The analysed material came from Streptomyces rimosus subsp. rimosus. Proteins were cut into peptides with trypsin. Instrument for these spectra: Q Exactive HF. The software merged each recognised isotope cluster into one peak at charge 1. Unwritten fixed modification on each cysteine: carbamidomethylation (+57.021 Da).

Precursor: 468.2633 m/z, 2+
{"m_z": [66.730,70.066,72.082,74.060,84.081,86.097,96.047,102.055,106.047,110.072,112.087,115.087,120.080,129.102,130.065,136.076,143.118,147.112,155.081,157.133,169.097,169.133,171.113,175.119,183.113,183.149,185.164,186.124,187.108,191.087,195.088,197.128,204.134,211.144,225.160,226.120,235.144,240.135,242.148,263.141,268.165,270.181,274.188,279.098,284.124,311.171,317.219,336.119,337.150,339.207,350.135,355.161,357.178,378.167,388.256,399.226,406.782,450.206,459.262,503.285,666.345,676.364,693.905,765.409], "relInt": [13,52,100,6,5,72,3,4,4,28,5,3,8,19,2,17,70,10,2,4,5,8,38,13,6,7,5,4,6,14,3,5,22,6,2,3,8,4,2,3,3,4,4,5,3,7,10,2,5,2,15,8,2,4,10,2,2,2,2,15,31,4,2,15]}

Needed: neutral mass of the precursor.
Computed: 934.512 Da. Method: (m/z − 1.00728) × 2.

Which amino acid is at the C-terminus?
Lysine, i.e. K.

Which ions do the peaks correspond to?
y1+ (147.112) | y2+ (204.134) | y3+ (317.219) | y4+ (388.256) | y5+ (503.285) | y6+ (666.345) | y7+ (765.409) | b2+ (171.113) | b3+ (270.181) | y1-H2O+ (129.102) | y2-H2O+ (186.124) | y2-NH3+ (187.108) | a2+ (143.118) | precursor-H2O++ (459.262) | internal VY-CO (235.144) | internal ALG (242.148) | internal VY (263.141) | internal YD (279.098) | internal YDA (350.135) | internal DALG (357.178) | internal VYD (378.167) | immonium V (72.082) | immonium K-NH3 (84.081) | immonium L/I (86.097) | immonium Y (136.076)

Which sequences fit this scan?
GLVYDALGK, probability 0.99

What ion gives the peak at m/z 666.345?
Peak m/z 666.345 -> y6+: the last 6 residues (YDALGK), charge 1+.

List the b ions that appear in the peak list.
b2 and b3.